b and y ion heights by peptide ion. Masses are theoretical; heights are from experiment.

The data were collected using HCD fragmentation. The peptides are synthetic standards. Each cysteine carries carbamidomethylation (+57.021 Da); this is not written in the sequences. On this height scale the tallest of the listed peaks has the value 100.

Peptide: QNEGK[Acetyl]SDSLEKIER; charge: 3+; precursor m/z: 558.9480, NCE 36
175.119:40 = y(1),
243.109:7 = b(2),
273.174:9 = y(4)^2+,
304.162:31 = y(2),
337.695:7 = y(5)^2+,
394.237:11 = y(6)^2+,
417.246:55 = y(3),
429.173:4 = b(4),
437.753:54 = y(7)^2+,
495.267:28 = y(8)^2+,
538.783:94 = y(9)^2+,
545.341:81 = y(4),
623.836:20 = y(10)^2+,
652.346:39 = y(11)^2+,
674.383:100 = y(5),
716.868:8 = y(12)^2+,
787.467:35 = y(6),
874.499:52 = y(7),
989.526:35 = y(8),
1076.558:68 = y(9),
1303.685:3 = y(11)

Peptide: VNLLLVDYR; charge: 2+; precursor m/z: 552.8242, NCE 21
175.119:2 = y(1),
214.119:69 = b(2),
327.203:65 = b(3),
338.182:23 = y(2),
440.287:28 = b(4),
446.269:6 = y(7)^2+,
453.209:21 = y(3),
503.290:4 = y(8)^2+,
552.278:69 = y(4),
553.371:7 = b(5),
652.439:7 = b(6),
665.362:100 = y(5),
767.466:3 = b(7),
778.446:64 = y(6),
891.530:53 = y(7),
1005.573:10 = y(8)

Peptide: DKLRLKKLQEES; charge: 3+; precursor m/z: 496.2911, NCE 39
106.050:100 = y(1),
235.092:3 = y(2),
244.129:14 = b(2),
257.161:8 = b(4)^2+,
357.213:7 = b(3),
377.750:5 = b(6)^2+,
441.798:9 = b(7)^2+,
498.340:15 = b(8)^2+,
513.314:19 = b(4),
562.369:17 = b(9)^2+,
565.830:5 = y(9)^2+,
622.372:17 = y(10)^2+,
626.398:9 = b(5),
626.890:19 = b(10)^2+,
691.412:10 = b(11)^2+,
733.373:3 = y(6),
754.493:22 = b(6),
882.588:9 = b(7),
995.672:3 = b(8)

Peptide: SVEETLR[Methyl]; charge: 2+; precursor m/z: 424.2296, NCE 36
187.108:25 = b(2),
189.135:49 = y(1),
302.219:12 = y(2),
403.266:32 = y(3),
532.309:32 = y(4),
661.352:100 = y(5),
760.420:1 = y(6)

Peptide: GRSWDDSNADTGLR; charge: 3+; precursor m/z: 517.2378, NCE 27
175.119:9 = y(1),
214.130:5 = b(2),
223.640:4 = y(4)^2+,
288.203:4 = y(2),
301.162:3 = b(3),
301.638:5 = b(5)^2+,
345.224:38 = y(3),
359.151:9 = b(6)^2+,
373.693:3 = y(7)^2+,
402.667:13 = b(7)^2+,
446.272:92 = y(4),
459.689:7 = b(8)^2+,
487.241:16 = b(4),
495.207:19 = b(9)^2+,
561.299:100 = y(5),
602.268:33 = b(5),
632.336:60 = y(6),
717.295:50 = b(6),
746.379:24 = y(7),
804.327:32 = b(7),
833.411:5 = y(8),
918.370:30 = b(8),
989.407:4 = b(9),
1104.434:1 = b(10)

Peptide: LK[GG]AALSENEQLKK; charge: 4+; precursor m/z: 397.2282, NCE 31
147.113:42 = y(1),
178.618:2 = b(2)^2+,
214.137:3 = b(3)^2+,
275.208:29 = y(2),
325.842:3 = y(8)^3+,
356.229:14 = b(2),
380.222:22 = y(6)^2+,
388.292:18 = y(3),
427.266:23 = b(3),
444.743:21 = y(7)^2+,
488.259:100 = y(8)^2+,
498.303:50 = b(4),
516.350:18 = y(4),
544.801:35 = y(9)^2+,
580.320:11 = y(10)^2+,
611.388:9 = b(5),
615.838:8 = y(11)^2+,
645.393:22 = y(5),
759.436:63 = y(6),
888.479:21 = y(7),
975.511:45 = y(8),
1088.595:3 = y(9)

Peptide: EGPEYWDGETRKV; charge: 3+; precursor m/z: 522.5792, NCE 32
118.086:4 = y(1),
187.071:8 = b(2),
246.181:4 = y(2),
252.169:9 = y(4)^2+,
284.124:9 = b(3),
316.690:2 = y(5)^2+,
345.201:58 = y(6)^2+,
402.282:6 = y(3),
402.714:36 = y(7)^2+,
413.167:2 = b(4),
495.754:100 = y(8)^2+,
503.330:39 = y(4),
576.230:5 = b(5),
577.285:94 = y(9)^2+,
632.373:11 = y(5),
641.807:35 = y(10)^2+,
689.394:70 = y(6),
690.333:14 = y(11)^2+,
718.844:8 = y(12)^2+,
804.421:77 = y(7),
990.500:16 = y(8),
1153.564:6 = y(9),
1282.606:1 = y(10)

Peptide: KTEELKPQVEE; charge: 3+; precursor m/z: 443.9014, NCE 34
148.060:100 = y(1),
230.150:6 = b(2),
277.103:3 = y(2),
359.193:4 = b(3),
413.737:4 = b(7)^2+,
477.766:6 = b(8)^2+,
488.235:7 = b(4),
527.301:8 = b(9)^2+,
591.822:3 = b(10)^2+,
601.319:20 = b(5),
729.414:7 = b(6),
842.462:1 = y(7),
954.525:2 = b(8)

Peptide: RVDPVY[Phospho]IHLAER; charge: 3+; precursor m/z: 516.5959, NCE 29
175.119:20 = y(1),
256.177:7 = b(2),
284.166:1 = b(5)^2+,
304.162:6 = y(2),
313.174:44 = y(5)^2+,
369.716:7 = y(6)^2+,
371.204:100 = b(3),
375.199:54 = y(3),
405.681:19 = b(6)^2+,
468.257:17 = b(4),
488.283:91 = y(4),
491.231:17 = y(7)^2+,
530.752:59 = b(8)^2+,
540.766:6 = y(8)^2+,
567.325:50 = b(5),
587.294:12 = b(9)^2+,
589.292:92 = y(9)^2+,
622.813:7 = b(10)^2+,
625.342:67 = y(5),
646.805:7 = y(10)^2+,
687.334:12 = b(11)^2+,
696.340:5 = y(11)^2+,
738.426:16 = y(6),
810.355:35 = b(6),
923.439:36 = b(7),
981.455:20 = y(7),
1080.524:2 = y(8),
1177.577:1 = y(9)

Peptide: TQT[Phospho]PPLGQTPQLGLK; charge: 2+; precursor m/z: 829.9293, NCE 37
147.113:20 = y(1),
230.114:4 = b(2),
260.197:8 = y(2),
317.218:24 = y(3),
430.302:22 = y(4),
576.343:24 = y(11)^2+,
624.869:100 = y(12)^2+,
655.414:67 = y(6),
756.461:19 = y(7),
884.520:6 = y(8),
941.541:49 = y(9),
1054.625:19 = y(10),
1151.678:50 = y(11),
1248.731:38 = y(12)

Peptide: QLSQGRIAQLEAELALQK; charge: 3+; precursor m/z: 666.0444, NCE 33
147.113:39 = y(1),
242.150:43 = b(2),
275.171:39 = y(2),
329.182:7 = b(3),
388.255:33 = y(3),
427.746:9 = b(8)^2+,
459.293:46 = y(4),
572.377:33 = y(5),
701.419:28 = y(6),
770.446:24 = y(14)^2+,
772.456:57 = y(7),
834.476:11 = y(15)^2+,
854.484:11 = b(8),
877.992:100 = y(16)^2+,
901.499:44 = y(8),
934.534:20 = y(17)^2+,
982.543:9 = b(9),
1014.583:20 = y(9)

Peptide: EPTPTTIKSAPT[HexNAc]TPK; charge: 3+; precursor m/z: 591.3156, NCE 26
147.113:2 = y(1),
244.166:17 = y(2),
325.174:7 = y(4)^2+,
328.150:1 = b(3),
345.213:2 = y(3),
373.700:7 = y(5)^2+,
516.782:7 = y(8)^2+,
562.303:1 = b(11)^2+,
573.324:4 = y(9)^2+,
623.848:9 = y(10)^2+,
649.340:31 = y(4),
674.372:14 = y(11)^2+,
722.898:100 = y(12)^2+,
740.383:2 = b(7),
746.393:53 = y(5),
773.422:42 = y(13)^2+,
817.430:3 = y(6),
904.462:9 = y(7),
1123.599:5 = b(11)